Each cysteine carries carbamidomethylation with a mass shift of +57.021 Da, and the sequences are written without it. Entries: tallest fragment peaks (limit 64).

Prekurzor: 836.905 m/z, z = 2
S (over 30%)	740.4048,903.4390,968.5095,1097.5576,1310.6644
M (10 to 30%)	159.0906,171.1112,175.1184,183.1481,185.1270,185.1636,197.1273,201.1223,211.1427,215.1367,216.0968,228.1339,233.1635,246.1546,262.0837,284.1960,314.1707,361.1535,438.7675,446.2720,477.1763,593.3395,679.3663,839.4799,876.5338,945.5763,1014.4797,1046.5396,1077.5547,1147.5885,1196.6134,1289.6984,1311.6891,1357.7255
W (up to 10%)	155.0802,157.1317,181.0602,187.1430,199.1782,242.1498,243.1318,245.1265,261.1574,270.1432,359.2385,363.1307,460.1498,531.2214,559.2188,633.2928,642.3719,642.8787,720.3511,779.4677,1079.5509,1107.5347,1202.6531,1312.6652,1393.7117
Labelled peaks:
  175.1184 y1+
  216.0968 b2+
  246.1546 y2+
  359.2385 y3+
  361.1535 M[Oxidation]NV internal
  363.1307 b3+
  446.2720 y4+
  460.1498 b4-NH3+
  477.1763 b4+
  559.2188 b5-NH3+
  593.3395 y5+
  720.3511 y12-H2O++
  740.4048 y6+
  839.4799 y7+
  968.5095 y8+
  1079.5509 y9-H2O+
  1097.5576 y9+
  1196.6134 y10+
  1310.6644 y11+
  1393.7117 y12-CH4SO+
ID: TNM[Oxidation]NVEEVFFSIAR, 99%
Modifications: oxidation on M3; Molecular formula: C73H113N19O24S; Intensity explained: 42%; Bonds covered: 12 of 13; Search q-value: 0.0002; Residues whose order the peaks leave open: T1-N2

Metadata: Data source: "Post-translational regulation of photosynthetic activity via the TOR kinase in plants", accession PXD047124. Sample source (organism): Nicotiana benthamiana. Sample details: material: leaf; treatment: biotin labelling; time: 30 min; extract: streptavidin enrichment of biotinylated proteins. Protein cleavage by trypsin. Instrument used: Q Exactive. Fragmentation used: HCD.